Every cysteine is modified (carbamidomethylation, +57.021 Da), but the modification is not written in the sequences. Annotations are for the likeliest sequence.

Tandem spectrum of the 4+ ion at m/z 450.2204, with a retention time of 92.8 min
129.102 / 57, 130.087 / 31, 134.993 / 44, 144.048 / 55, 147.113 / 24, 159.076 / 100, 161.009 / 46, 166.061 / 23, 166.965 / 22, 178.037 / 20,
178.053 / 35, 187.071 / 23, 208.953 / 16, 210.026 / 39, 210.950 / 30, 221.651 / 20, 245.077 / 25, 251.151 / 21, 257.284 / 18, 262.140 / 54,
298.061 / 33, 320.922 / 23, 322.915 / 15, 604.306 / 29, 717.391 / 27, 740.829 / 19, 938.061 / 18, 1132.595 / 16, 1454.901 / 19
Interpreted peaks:
- 147.113: y1 +K
- 262.140: y2 +D
- 604.306: y5 +ARD
- 717.391: y6 +L
- 187.071: b2 +DA
- 129.102: y1-H2O
- 130.087: y1-NH3
- 159.076: a2
Sequence: DAIHSALDEELARDDK
Match confidence: 90%
PTMs: none
Elemental formula: C74H120N22O30
Theoretical neutral mass: 1796.8541 Da
Share of listed intensity explained: 38%
Source protein: Pyruvate dehydrogenase E1 component subunit beta (LtaPh_2518000, A0A640KP99)
Residues: 29-44
Protein's organism: Leishmania tarentolae
Precursor neutral mass: 1796.852 Da

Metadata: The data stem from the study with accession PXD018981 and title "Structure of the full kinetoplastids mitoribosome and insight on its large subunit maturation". The study's record names Leishmania tarentolae and Trypanosoma cruzi cruzi. The digesting enzyme was trypsin. Source instrument: Q Exactive.